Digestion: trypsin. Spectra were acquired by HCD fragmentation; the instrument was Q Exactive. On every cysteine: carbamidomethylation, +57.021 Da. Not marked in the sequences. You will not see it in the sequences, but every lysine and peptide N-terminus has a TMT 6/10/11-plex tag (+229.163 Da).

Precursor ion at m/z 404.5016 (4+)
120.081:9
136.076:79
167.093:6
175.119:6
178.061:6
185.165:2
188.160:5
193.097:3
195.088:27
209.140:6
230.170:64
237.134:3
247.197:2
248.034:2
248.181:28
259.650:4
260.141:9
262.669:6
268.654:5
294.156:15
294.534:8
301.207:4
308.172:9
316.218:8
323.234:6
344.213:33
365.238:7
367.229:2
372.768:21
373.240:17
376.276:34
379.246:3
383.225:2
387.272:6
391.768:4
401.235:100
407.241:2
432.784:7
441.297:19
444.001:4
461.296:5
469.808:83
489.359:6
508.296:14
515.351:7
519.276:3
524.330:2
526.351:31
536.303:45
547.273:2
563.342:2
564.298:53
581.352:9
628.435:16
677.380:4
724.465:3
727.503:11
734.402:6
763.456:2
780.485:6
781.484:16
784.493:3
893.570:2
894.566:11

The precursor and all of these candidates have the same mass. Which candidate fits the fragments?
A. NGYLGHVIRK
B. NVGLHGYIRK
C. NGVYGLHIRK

Which one? A, NGYLGHVIRK.

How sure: almost certain
Peak annotations:
ion	m/z
b2	401.235
y6++	469.808
imm. Y	136.076
intact tag	230.170
b3	564.298
a3	536.303
y1	376.276
b1	344.213
y7++	526.351
internal GH	195.088
y4++	372.768
y5++	441.297
a2	373.240
y3-NH3	628.435
internal GHV	294.156
y4-NH3	727.503
internal LGH	308.172
y5+++	294.534
a1	316.218
y5-NH3++	432.784
y2-NH3	515.351
internal GH-CO	167.093
internal HV-CO	209.140
y3++	323.234
b5	734.402
y6-NH3++	461.296
b4	677.380
internal HV	237.134
internal LGHV	407.241
b3-NH3	547.273
b2-H2O	383.225